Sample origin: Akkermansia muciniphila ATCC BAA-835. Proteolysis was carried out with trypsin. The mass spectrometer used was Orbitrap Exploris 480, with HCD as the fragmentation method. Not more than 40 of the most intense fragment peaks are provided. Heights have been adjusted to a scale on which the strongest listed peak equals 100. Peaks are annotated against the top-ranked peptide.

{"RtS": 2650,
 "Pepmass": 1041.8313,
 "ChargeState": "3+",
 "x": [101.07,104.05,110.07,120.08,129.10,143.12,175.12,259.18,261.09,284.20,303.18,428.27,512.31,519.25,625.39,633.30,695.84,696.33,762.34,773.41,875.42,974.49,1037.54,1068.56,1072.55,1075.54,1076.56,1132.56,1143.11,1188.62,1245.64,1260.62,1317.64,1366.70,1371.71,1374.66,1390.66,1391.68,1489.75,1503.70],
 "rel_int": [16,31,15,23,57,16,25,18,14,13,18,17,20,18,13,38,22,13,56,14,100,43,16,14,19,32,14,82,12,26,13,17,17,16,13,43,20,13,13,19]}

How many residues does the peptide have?
31 residues in total.

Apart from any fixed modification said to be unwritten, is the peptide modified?
No, nothing to report.

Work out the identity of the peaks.
875.42 -> y8 | 1132.56 -> y11 | 762.34 -> y7 | 1374.66 -> y14 | 974.49 -> y9 | 633.30 -> y6 | 1075.54 -> y10 | 104.05 -> immonium M | 175.12 -> y1 | 512.31 -> b5 | 1390.66 -> b14 | 1503.70 -> y15 | 519.25 -> y5 | 303.18 -> y3 | 1260.62 -> y12 | 1317.64 -> y13 | 101.07 -> immonium Q | 261.09 -> internal ME | 1068.56 -> b11-NH3 | 284.20 -> b3 | 625.39 -> b6 | 1489.75 -> b15

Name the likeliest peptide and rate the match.
ILGIDLGTTNSCMAVMEGGQGTVLENSEGAR
Reliability: firm, 99%

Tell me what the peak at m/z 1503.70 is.
Peak m/z 1503.70 -> y15: the last 15 residues (EGGQGTVLENSEGAR), charge 1+.

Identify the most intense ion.
The signal at m/z 875.42 is annotated y8: the last 8 residues (LENSEGAR), charge 1+.